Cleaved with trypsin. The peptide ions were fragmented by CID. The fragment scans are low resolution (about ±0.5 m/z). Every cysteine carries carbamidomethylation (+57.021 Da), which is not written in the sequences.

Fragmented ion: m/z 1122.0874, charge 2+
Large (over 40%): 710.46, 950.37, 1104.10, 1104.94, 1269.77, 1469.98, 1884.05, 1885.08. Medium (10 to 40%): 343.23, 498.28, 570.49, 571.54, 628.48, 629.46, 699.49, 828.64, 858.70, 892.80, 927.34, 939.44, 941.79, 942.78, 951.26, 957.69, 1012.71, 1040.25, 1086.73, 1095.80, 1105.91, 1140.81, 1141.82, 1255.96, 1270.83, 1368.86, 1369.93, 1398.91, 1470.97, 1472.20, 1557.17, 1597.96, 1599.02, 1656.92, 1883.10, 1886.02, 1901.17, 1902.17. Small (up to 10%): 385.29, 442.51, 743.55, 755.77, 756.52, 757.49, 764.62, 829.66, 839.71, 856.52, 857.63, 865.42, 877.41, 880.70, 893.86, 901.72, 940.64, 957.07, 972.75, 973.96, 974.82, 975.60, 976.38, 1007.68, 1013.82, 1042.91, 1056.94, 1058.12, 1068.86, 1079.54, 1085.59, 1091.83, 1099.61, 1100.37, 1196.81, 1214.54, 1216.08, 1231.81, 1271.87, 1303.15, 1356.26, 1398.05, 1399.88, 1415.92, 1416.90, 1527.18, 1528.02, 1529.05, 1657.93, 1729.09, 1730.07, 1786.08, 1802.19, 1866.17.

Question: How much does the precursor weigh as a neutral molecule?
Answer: A neutral mass of 2242.160 Da follows from (m/z − 1.00728) × 2.

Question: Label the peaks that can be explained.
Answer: 950.37 y18++ | 1469.98 y14 | 1884.05 b18-NH3 | 1885.08 b18-NH3 13C | 1269.77 y12 | 1470.97 y14 13C | 343.23 y3 | 1883.10 b18-H2O | 1368.86 y13 | 957.69 b9-NH3 | 1086.73 b10-NH3 | 828.64 y8 | 941.79 y9 | 1369.93 y13 13C | 1902.17 b18 13C | 1270.83 y12 13C | 1901.17 b18 | 1140.81 y11 | 1597.96 y15 | 1398.91 b13-NH3 | 629.46 b6-NH3 | 699.49 y7 | 570.49 y6 | 942.78 y9 13C | 1012.71 y10 | 858.70 b8-NH3 | 628.48 b6-H2O | 1656.92 b15-NH3 | 1141.82 y11 13C | 1599.02 y15 13C | 1013.82 y10 13C | 1657.93 b15-NH3 13C | 442.51 y4 | 829.66 y8 13C | 756.52 b7-H2O | 901.72 b17++ | 865.42 y16++ | 974.82 b9 | 1007.68 y19++ | 1399.88 b13-NH3 13C | 1085.59 b10-H2O | 1231.81 b11 | 1058.12 y20++ | 385.29 b4-NH3 | 1415.92 b13 | 1729.09 y16 | 1730.07 y16 13C | 1802.19 b17

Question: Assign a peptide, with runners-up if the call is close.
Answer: QTDGLMKTVEQAIEEGAVPVK
Certainty: 99%

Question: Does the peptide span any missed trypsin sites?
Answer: After K7; 1 in total.

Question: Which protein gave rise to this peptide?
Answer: Benzaldehyde dehydrogenase YfmT (yfmT, O06478), residues 334 to 354.